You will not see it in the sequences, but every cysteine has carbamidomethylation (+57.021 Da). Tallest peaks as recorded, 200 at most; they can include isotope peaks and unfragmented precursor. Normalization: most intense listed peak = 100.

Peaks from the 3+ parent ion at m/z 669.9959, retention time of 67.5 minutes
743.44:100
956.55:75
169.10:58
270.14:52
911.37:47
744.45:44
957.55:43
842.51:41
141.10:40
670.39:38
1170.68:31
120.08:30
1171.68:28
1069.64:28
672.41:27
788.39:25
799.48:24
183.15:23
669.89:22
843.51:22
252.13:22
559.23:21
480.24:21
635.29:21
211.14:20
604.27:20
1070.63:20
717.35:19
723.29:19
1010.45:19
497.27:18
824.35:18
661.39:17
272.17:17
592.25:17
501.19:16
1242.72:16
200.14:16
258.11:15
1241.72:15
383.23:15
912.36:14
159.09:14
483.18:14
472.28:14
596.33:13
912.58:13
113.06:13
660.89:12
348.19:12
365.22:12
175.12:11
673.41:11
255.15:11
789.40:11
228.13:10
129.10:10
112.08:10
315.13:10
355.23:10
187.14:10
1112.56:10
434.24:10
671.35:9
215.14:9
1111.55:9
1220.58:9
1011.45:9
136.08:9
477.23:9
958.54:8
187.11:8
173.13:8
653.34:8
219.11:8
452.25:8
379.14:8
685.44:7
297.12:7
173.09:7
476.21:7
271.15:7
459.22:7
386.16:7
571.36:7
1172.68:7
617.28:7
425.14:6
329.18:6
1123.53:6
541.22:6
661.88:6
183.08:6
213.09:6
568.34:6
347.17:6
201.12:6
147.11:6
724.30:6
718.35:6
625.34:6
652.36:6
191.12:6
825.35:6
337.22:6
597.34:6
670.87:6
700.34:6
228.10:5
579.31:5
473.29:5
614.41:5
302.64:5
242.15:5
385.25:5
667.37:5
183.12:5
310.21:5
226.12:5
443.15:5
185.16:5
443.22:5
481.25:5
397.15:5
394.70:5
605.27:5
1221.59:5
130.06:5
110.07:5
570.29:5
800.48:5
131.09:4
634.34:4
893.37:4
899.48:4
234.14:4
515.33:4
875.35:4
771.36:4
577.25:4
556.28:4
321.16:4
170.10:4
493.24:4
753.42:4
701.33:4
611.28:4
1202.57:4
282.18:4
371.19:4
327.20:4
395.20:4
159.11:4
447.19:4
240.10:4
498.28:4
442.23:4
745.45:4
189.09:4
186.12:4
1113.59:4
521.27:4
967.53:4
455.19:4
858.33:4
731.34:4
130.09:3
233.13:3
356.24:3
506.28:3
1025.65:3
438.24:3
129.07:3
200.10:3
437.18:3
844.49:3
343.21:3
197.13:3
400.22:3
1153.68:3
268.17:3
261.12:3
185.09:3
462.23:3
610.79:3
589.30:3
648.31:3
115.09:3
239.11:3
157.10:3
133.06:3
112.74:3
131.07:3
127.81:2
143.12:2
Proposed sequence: FAQEQIAPLVSTMDENSK, probability 99%
Monoisotopic mass: 2006.9619 Da
Share of listed intensity explained: 17%
Bonds covered: 16 of 17
Protein match: Short/branched chain specific acyl-CoA dehydrogenase, mitochondrial (ACADSB, P45954)
Species: Homo sapiens
Peak assignments: y1+ 147.11 | y2+ 234.14 | y3+ 348.19 | y4+ 477.23 | y5+ 592.25 | y6+ 723.29 | y7+ 824.35 | y8+ 911.37 | y9+ 1010.45 | y10+ 1123.53 | y11+ 1220.58 | y11++ 610.79 | b2+ 219.11 | b3+ 347.17 | b4+ 476.21 | b5+ 604.27 | b6+ 717.35 | b7+ 788.39 | y1-H2O+ 129.10 | y1-NH3+ 130.09 | y4-H2O+ 459.22 | y8-H2O+ 893.37 | y11-H2O+ 1202.57 | b6-NH3+ 700.34 | b7-NH3+ 771.36 | a2+ 191.12 | Imm-F 120.08 | b5+ M+1 605.27 | b6-NH3+ M+1 701.33 | b6+ M+1 718.35 | y6+ M+1 724.30 | b7+ M+1 789.40 | y7+ M+1 825.35

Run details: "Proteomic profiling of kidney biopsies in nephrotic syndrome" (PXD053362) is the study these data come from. Taxon: Homo sapiens. The digest was prepared with trypsin. Instrument = Orbitrap Exploris 480; fragmentation = HCD.